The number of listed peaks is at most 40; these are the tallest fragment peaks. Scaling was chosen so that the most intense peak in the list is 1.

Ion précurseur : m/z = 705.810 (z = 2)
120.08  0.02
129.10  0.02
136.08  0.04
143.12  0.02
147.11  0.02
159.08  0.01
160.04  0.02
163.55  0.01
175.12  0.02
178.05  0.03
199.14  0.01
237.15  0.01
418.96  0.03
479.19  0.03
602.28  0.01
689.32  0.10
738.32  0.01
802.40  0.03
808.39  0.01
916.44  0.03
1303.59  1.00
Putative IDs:
- DSYENLSAD[+57.0215]SPR | very low
Precursor neutral mass: 1409.605 Da
Peak labels: 136.08 = Y immonium, 175.12 = y1, 602.28 = y5, 689.32 = y6, 802.40 = y7, 916.44 = y8

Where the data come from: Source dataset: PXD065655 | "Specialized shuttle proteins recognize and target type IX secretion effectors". Material from Flavobacterium johnsoniae was analysed. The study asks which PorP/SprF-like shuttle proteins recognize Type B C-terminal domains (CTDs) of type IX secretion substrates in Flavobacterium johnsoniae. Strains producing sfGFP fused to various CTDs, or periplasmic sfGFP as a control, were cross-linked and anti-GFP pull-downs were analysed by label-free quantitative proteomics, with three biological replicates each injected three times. Sample details: strain: CJ1827 (streptomycin-resistant derivative of ATCC 17061); material: cell lysate; medium: Casitone Yeast Extract (CYE); extract: anti-GFP co-immunoprecipitation after DSSO cross-linking. Protease used: trypsin. MS used: Q Exactive Plus. Multiply charged fragments may be listed at their singly charged m/z, since the data were charge-deconvoluted.